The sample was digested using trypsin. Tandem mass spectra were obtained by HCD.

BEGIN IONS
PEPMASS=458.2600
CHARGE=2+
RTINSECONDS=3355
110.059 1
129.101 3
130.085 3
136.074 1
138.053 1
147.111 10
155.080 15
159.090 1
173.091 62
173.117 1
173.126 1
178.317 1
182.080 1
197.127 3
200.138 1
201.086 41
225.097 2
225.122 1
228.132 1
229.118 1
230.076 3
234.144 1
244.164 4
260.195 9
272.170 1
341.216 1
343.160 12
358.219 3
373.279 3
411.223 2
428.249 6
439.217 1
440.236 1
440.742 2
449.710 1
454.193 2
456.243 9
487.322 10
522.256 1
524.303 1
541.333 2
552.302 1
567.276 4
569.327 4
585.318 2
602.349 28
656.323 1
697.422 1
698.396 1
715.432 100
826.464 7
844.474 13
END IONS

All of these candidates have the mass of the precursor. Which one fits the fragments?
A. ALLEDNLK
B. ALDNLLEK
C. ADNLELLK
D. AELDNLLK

D: AELDNLLK. Totals of matched b and y ions: 4 for A, 2 for B, 5 for C and 11 for D.

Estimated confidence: 99%
Assigned peaks: 129.101 -> y1-18 | 130.085 -> y1-17 | 147.111 -> y1 | 173.091 -> a2 | 200.138 -> internal NL-28 | 201.086 -> b2 | 228.132 -> internal NL | 229.118 -> internal LD | 230.076 -> internal DN | 244.164 -> y4^2 | 260.195 -> y2 | 341.216 -> internal NLL | 343.160 -> internal LDN | 358.219 -> y6^2 | 373.279 -> y3 | 456.243 -> internal LDNL | 487.322 -> y4 | 585.318 -> y5-17 | 602.349 -> y5 | 656.323 -> b6 | 697.422 -> y6-18 | 715.432 -> y6 | 826.464 -> y7-18 | 844.474 -> y7